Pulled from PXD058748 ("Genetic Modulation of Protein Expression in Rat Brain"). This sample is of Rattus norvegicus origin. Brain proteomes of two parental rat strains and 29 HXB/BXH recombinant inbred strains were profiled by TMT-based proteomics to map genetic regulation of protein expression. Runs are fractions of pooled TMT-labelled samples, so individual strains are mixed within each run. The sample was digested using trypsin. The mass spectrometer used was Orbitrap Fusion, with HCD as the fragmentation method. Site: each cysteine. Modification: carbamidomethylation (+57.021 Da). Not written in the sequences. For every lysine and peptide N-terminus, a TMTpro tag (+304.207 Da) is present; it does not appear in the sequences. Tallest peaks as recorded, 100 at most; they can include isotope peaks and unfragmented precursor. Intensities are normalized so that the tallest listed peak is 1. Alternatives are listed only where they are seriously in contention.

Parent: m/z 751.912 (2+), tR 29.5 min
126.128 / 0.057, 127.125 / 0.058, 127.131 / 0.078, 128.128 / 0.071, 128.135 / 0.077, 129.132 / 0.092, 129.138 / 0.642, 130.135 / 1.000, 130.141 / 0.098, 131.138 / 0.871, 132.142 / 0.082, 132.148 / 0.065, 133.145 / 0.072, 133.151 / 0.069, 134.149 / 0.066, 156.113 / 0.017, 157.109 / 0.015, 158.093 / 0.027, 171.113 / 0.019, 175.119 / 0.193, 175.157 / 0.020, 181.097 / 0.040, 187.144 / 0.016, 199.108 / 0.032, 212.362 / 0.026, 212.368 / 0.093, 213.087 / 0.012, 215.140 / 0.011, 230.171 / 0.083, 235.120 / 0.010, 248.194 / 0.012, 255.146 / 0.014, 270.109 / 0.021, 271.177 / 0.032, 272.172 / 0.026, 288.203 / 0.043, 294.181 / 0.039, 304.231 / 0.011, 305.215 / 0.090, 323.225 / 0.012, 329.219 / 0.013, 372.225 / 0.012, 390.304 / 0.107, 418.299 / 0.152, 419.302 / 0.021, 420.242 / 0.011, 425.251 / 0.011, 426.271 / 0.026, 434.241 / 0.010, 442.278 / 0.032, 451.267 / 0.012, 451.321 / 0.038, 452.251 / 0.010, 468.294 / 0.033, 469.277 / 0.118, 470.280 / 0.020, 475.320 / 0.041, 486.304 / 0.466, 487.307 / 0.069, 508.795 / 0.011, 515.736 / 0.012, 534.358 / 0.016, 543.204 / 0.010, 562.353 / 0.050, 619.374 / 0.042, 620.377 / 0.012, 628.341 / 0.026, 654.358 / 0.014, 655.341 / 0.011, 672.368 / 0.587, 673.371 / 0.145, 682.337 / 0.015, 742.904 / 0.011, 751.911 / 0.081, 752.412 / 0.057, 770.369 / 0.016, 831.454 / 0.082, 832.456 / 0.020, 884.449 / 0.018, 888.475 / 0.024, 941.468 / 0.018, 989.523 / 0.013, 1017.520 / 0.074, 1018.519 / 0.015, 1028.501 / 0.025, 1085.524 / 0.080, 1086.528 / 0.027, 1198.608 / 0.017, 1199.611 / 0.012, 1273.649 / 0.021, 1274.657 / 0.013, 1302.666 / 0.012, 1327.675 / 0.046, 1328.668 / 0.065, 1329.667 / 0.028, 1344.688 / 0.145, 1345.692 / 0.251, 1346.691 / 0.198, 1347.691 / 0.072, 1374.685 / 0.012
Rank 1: LGSGPDGEPTIR
Estimated confidence: confident, 99%
Alternatives: none
Modified residues: only the fixed ones
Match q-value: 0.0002
Organism: Rattus norvegicus
Observed mass: 1501.809 Da
Residues whose order the peaks leave open: P5-D6, P9-T10
Fragment assignments: 130.135 -> reporter ion, 131.138 -> reporter ion, 129.138 -> reporter ion, 672.368 -> y6, 486.304 -> y4, 175.119 -> y1, 418.299 -> b1, 673.371 -> y6 isotope, 469.277 -> y4-NH3, 390.304 -> a1, 130.141 -> reporter ion, 129.132 -> reporter ion, 305.215 -> intact tag, 831.454 -> b6, 132.142 -> reporter ion, 751.911 -> precursor 2+, 1085.524 -> y11, 127.131 -> reporter ion, 128.135 -> reporter ion, 1017.520 -> b8, 133.145 -> reporter ion, 128.128 -> reporter ion, 487.307 -> y4 isotope, 133.151 -> reporter ion, 134.149 -> reporter ion, 132.148 -> reporter ion, 127.125 -> reporter ion, 752.412 -> precursor 2+ isotope, 126.128 -> reporter ion, 562.353 -> b3, 288.203 -> y2, 619.374 -> b4, 475.320 -> b2, 181.097 -> internal PT-H2O, 468.294 -> y4-H2O, 199.108 -> internal PT, 271.177 -> y2-NH3, 158.093 -> y1-NH3, 1086.528 -> y11 isotope, 1028.501 -> y10, 888.475 -> b7, 419.302 -> b1 isotope, 270.109 -> internal GPD, 832.456 -> b6 isotope, 470.280 -> y4-NH3 isotope, 171.113 -> internal PT-CO, 941.468 -> y9, 884.449 -> y8, 187.144 -> internal TI-CO, 534.358 -> a3, 770.369 -> y7-NH3, 1018.519 -> b8 isotope, 157.109 -> y1-H2O, 654.358 -> y6-H2O, 989.523 -> a8, 213.087 -> internal PD, 372.225 -> y3-NH3, 620.377 -> b4 isotope, 215.140 -> internal TI, 655.341 -> y6-NH3, 742.904 -> precursor-H2O 2+